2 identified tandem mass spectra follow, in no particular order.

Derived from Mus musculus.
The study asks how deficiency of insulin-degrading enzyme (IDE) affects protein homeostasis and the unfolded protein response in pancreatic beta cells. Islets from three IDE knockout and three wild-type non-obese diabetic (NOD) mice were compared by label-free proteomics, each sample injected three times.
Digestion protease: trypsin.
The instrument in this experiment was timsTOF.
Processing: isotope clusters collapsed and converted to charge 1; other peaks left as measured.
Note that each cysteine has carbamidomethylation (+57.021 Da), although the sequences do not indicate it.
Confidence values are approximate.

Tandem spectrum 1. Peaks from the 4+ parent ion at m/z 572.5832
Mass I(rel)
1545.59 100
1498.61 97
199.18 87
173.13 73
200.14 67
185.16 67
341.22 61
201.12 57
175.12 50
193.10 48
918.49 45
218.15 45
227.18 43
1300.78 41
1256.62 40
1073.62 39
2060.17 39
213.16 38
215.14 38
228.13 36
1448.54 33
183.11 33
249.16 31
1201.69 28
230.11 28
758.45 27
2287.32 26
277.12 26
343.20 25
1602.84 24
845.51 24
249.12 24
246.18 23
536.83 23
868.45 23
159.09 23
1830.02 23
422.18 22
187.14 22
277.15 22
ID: VKLERPVIHIDQTGENVIVK
Estimated probability: 90%
Measured neutral mass: 2286.304 Da
Ion assignments: 246.18 y2 | 536.83 b9^2 | 758.45 y7 | 1300.78 b11 | 1830.02 b16 | 2060.17 y18 | 2287.32 precursor

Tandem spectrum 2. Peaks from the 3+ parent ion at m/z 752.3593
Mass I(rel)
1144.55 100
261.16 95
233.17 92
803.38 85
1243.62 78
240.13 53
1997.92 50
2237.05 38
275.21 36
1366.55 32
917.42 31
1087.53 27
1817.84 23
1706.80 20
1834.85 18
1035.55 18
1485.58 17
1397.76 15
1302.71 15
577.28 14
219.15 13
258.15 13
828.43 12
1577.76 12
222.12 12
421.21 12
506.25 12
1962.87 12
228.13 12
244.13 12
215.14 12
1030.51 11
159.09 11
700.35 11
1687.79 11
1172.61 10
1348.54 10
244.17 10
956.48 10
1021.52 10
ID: EKYQEEFEHFQQELDKK
Estimated probability: 90%
Measured neutral mass: 2254.056 Da
Ion assignments: 240.13 b2-H2O | 258.15 b2 | 275.21 y2 | 421.21 b3 | 1035.55 y8 | 1172.61 y9 | 1577.76 y12 | 1706.80 y13 | 1817.84 y14-NH3 | 1834.85 y14 | 1962.87 b15-H2O | 1997.92 y15